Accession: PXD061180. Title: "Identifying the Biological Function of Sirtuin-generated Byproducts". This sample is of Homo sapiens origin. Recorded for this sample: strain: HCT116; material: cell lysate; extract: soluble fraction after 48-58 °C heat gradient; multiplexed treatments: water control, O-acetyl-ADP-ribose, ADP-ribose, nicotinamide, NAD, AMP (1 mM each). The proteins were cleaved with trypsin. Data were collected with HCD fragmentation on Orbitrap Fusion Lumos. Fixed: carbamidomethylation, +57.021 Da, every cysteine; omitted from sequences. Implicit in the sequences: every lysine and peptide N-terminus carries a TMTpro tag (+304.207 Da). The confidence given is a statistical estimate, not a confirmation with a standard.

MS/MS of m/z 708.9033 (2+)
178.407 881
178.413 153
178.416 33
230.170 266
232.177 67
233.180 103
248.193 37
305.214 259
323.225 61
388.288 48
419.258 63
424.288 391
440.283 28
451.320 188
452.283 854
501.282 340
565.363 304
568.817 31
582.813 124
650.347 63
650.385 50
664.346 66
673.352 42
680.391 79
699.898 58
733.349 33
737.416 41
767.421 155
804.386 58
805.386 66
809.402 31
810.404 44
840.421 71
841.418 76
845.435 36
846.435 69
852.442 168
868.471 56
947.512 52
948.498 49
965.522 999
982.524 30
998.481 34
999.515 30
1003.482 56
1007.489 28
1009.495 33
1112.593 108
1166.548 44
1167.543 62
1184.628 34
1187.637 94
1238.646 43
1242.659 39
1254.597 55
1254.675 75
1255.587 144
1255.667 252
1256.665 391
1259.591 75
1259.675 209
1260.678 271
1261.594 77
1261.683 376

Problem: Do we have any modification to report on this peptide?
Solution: Nope.

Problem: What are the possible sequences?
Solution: FPTSDNK
Match confidence: 99%

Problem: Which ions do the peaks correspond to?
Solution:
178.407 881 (?)
178.413 153 (?)
178.416 33 (?)
230.170 266 (?)
232.177 67 (?)
233.180 103 (?)
248.193 37 (?)
305.214 259 (tag ion)
323.225 61 (?)
388.288 48 (?)
419.258 63 (?)
424.288 391 (a1)
440.283 28 (?)
451.320 188 (y1)
452.283 854 (b1)
501.282 340 (?)
565.363 304 (y2)
568.817 31 (?)
582.813 124 (?)
650.347 63 (?)
650.385 50 (b3)
664.346 66 (?)
673.352 42 (?)
680.391 79 (y3)
699.898 58 (parent-H2O++)
733.349 33 (?)
737.416 41 (b4)
767.421 155 (y4)
804.386 58 (?)
805.386 66 (?)
809.402 31 (?)
810.404 44 (?)
840.421 71 (?)
841.418 76 (?)
845.435 36 (?)
846.435 69 (?)
852.442 168 (b5)
868.471 56 (y5)
947.512 52 (y6-H2O)
948.498 49 (y6-NH3)
965.522 999 (y6)
982.524 30 (?)
998.481 34 (?)
999.515 30 (?)
1003.482 56 (?)
1007.489 28 (?)
1009.495 33 (?)
1112.593 108 (?)
1166.548 44 (?)
1167.543 62 (?)
1184.628 34 (?)
1187.637 94 (?)
1238.646 43 (?)
1242.659 39 (?)
1254.597 55 (?)
1254.675 75 (?)
1255.587 144 (?)
1255.667 252 (?)
1256.665 391 (?)
1259.591 75 (?)
1259.675 209 (?)
1260.678 271 (?)
1261.594 77 (?)
1261.683 376 (?)

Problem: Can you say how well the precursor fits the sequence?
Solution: Taking 708.9026 as the calculated m/z, the error equals +1.0 ppm.